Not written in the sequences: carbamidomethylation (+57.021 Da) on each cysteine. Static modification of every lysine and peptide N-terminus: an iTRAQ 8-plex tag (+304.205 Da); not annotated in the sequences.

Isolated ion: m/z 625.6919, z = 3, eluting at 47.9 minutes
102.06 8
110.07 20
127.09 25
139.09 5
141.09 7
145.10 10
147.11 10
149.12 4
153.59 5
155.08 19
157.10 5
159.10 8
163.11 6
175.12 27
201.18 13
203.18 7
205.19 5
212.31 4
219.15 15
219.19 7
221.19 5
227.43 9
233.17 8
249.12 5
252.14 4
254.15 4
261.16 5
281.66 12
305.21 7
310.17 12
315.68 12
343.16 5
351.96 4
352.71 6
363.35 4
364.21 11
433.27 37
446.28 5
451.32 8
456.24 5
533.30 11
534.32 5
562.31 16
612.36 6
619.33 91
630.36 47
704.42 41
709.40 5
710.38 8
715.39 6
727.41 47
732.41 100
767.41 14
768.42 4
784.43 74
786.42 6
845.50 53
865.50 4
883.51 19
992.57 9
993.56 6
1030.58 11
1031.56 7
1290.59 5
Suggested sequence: QEGIIFVGPPSSAIR
Certainty: near certain, 99%
Mods: only the fixed ones
Theoretical neutral mass: 1874.0569 Da
Precursor mass error: -1.6 ppm
Measured neutral mass: 1874.054 Da
Assignments: imm(E) at 102.06 | int GP-CO at 127.09 | int GP at 155.08 | int VG at 157.10 | y1 at 175.12 | int IF-CO at 233.17 | int GPP at 252.14 | int VGP at 254.15 | int IF at 261.16 | y6²⁺ at 315.68 | int PSSA at 343.16 | y7²⁺ at 364.21 | b1 at 433.27 | y4 at 446.28 | y5 at 533.30 | a2 at 534.32 | b2 at 562.31 | b3 at 619.33 | y6 at 630.36 | y7-H2O at 709.40 | y7-NH3 at 710.38 | b4-NH3 at 715.39 | y7 at 727.41 | b4 at 732.41 | y8-NH3 at 767.41 | y8 at 784.43 | b5 at 845.50 | y9-H2O at 865.50 | y9 at 883.51 | b6 at 992.57 | y10 at 1030.58

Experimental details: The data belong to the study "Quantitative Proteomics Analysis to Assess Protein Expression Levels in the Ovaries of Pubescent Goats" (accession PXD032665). Sample: Capra hircus. Peptides were produced with trypsin as the protease. The peptides were measured on Q Exactive HF.